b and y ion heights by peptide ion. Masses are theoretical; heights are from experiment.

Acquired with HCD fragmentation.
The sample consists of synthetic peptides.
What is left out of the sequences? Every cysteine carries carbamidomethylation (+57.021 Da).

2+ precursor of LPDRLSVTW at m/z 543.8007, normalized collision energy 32
205.10 100 y1
211.14 3 b2
306.14 89 y2
341.70 5 b6^2
391.23 3 b7^2
441.76 6 b8^2
482.27 10 b4
487.26 20 y8^2
595.36 5 b5
682.39 34 b6
761.43 5 y6
781.46 88 b7
876.46 23 y7
882.50 77 b8
973.51 74 y8

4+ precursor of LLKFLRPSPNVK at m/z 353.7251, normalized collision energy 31
147.11 75 y1
227.18 17 b2
229.14 4 y4^2
246.18 31 y2
319.21 3 b8^3
360.22 17 y3
386.27 11 b6^2
399.24 4 y7^2
433.60 4 y11^3
455.78 18 y8^2
457.28 11 y4
478.31 38 b8^2
502.34 6 b4
526.83 3 b9^2
529.31 100 y9^2
593.36 47 y10^2
641.36 8 y6

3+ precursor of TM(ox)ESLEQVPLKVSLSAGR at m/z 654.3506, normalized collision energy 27
175.12 2 y1
249.09 31 b2
378.13 10 b3
390.21 3 y4
409.25 3 y8^2
465.16 3 b4
503.29 3 y5
514.32 28 y10^2
563.85 7 y11^2
578.25 2 b5
590.33 10 y6
627.88 9 y12^2
689.39 9 y7
692.40 23 y13^2
707.29 2 b6
748.94 20 y14^2
792.46 48 y15^2
817.49 3 y8
835.35 2 b7
856.98 100 y16^2
930.50 3 y17^2
934.42 2 b8
1027.63 22 y10
1126.69 2 y11

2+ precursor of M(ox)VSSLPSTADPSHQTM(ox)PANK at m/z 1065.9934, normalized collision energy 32
247.11 100 b2
261.16 20 y2
332.19 3 y3
334.14 62 b3
421.18 25 b4
429.25 59 y4
534.26 14 b5
563.77 3 y10^2
576.28 7 y5
677.33 10 y6
799.37 39 y15^2
805.39 8 y7
855.91 7 y16^2
899.43 4 y17^2
942.45 7 y8
942.94 5 y18^2
1005.46 7 b10
1029.48 4 y9
1126.53 74 y10
1241.56 10 y11
1312.59 8 y12
1326.60 4 b13
1413.64 3 y13
1597.73 69 y15